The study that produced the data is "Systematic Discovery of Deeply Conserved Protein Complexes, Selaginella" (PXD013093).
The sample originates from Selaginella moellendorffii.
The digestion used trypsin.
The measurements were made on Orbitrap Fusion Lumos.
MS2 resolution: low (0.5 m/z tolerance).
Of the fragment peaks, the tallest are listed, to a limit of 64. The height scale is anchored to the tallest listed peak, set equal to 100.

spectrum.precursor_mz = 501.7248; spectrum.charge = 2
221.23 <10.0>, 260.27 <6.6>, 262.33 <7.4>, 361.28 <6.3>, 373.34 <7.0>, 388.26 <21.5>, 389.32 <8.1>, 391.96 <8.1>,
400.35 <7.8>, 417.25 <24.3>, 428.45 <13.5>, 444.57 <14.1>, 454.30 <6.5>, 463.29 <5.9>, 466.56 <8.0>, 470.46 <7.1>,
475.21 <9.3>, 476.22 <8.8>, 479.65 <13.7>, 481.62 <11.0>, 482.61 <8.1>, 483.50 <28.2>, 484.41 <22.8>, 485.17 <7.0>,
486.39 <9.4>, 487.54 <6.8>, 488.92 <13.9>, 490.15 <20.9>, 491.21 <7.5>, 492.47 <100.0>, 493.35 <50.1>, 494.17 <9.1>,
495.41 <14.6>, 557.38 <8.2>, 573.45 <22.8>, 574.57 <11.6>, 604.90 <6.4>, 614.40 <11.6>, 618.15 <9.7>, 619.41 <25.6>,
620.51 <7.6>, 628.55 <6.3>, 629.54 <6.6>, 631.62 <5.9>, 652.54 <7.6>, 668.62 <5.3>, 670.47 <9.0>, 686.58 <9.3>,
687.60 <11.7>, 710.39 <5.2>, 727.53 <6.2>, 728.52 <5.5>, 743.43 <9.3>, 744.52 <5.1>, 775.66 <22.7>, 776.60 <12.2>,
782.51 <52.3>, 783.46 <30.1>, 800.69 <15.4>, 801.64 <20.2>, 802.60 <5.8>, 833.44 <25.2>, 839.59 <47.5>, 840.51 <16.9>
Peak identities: y2 +LK 260.27; y5 +DDE 619.41; y6 +Y 782.51; y6++ 391.96; y7 +G 839.59; b2 +YG 221.23; b5 +YDD 614.40; b6 +E 743.43; y4-H2O 486.39; p-H2O++ 492.47; y5 isotope 620.51; b6 isotope 744.52; y6 isotope 783.46; y7 isotope 840.51
Interpretation: YGYDDELK, 0.98
Elemental formula: C45H63N9O17
Theoretical neutral mass: 1001.4342 Da
Mass error: +0.9 ppm
Backbone bonds with an ion: 5 of 7
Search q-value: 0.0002